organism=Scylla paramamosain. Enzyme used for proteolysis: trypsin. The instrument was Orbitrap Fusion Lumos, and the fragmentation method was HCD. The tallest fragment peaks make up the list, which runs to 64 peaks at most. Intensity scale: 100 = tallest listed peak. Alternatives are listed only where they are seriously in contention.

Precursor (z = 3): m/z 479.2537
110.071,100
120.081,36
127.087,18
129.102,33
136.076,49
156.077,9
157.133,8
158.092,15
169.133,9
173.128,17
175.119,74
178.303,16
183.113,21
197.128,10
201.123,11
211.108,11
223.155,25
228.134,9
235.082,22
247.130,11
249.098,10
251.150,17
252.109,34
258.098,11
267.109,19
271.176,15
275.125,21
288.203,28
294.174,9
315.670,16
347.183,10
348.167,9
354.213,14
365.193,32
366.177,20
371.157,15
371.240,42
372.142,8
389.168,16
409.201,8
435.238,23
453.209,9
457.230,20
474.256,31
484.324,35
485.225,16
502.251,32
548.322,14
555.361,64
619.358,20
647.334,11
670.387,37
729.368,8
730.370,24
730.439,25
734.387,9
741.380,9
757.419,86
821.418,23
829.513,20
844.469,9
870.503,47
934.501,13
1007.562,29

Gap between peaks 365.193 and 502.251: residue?
Subtraction gives 137.058, which matches the residue mass of histidine (H) (137.059).

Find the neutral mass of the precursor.
1434.739 Da, obtained as 3 × (m/z − 1.00728).

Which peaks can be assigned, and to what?
110.07 -> Imm-H; 158.09 -> y1-NH3; 175.12 -> y1; 211.11 -> b2-NH3; 228.13 -> b2; 271.18 -> y2-NH3; 288.20 -> y2; 347.18 -> b3-H2O; 348.17 -> b3-NH3; 365.19 -> b3; 371.24 -> y3-CH4SO; 389.17 -> NHH internal; 409.20 -> b7^2; 435.24 -> y3; 453.21 -> HISD internal; 474.26 -> a4; 484.32 -> y4-CH4SO; 485.23 -> b4-NH3; 502.25 -> b4; 548.32 -> y4; 555.36 -> y5-CH4SO; 619.36 -> y5; 670.39 -> y6-CH4SO; 734.39 -> y6; 757.42 -> y7-CH4SO; 821.42 -> y7; 870.50 -> y8-CH4SO; 934.50 -> y8; 1007.56 -> y9-CH4SO

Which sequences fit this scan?
LNHHISDALM(ox)LR
Probability: 99%

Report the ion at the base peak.
Peak at m/z 110.071, assigned Imm-H: the immonium ion of histidine.

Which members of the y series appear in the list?
y1, y2, y3, y4, y5, y6, y7 and y8.